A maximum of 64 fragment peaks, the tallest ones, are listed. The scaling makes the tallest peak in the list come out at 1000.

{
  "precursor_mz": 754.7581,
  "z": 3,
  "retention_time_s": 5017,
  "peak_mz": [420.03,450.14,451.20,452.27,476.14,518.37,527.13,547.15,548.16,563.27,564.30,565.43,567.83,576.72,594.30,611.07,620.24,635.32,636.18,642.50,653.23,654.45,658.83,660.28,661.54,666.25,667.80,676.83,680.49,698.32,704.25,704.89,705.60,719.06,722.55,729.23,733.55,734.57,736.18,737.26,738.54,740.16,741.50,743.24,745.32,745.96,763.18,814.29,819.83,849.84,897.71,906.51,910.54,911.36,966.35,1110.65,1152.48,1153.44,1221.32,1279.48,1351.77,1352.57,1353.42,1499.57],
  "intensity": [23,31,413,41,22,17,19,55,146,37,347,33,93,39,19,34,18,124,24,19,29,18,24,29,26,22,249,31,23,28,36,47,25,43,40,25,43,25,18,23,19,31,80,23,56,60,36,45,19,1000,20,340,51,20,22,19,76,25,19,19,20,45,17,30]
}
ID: [+304.2071]-DPYTGQSVSLFQALK[+304.2071], near certain
Modified residues: a TMTpro tag on the N-terminus and a TMTpro tag on K15
Elemental formula: C91[13C]14H166N20[15N]4O30
Precursor mass error: -1.2 ppm
Intensity explained: 69%
Bond coverage: 7 of 14
From protein: Plectin (PLEC, Q15149)
Peak annotations:
y1: 451.20
y2: 564.30
y3: 635.32
y5: 910.54
y7: 1110.65
b6: 966.35
b8: 1152.48
b8^2: 576.72
b10: 1352.57
b10^2: 676.83
b11: 1499.57
b12^2: 814.29
b13^2: 849.84
b14^2: 906.51
b8-18^2: 567.83
b10-18^2: 667.80
y1 M+1: 452.27
y2 M+1: 565.43
y3 M+1: 636.18
y5 M+1: 911.36
b8 M+1: 1153.44
b10 M+1: 1353.42

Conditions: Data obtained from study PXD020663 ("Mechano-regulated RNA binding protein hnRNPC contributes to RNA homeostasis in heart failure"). The sample comes from Homo sapiens. The study asks how extracellular matrix remodelling in heart failure changes the RNA-binding protein hnRNPC, its localisation to the sarcomeric Z-disk, and alternative splicing. The proteomics part uses hnRNPC immunoprecipitation and TMT-labelled quantitative proteomics. Proteins were subjected to digestion with trypsin. Instrument = Orbitrap Fusion Lumos; fragmentation = CID. Fragment masses are of low resolution, good to about 0.5 m/z.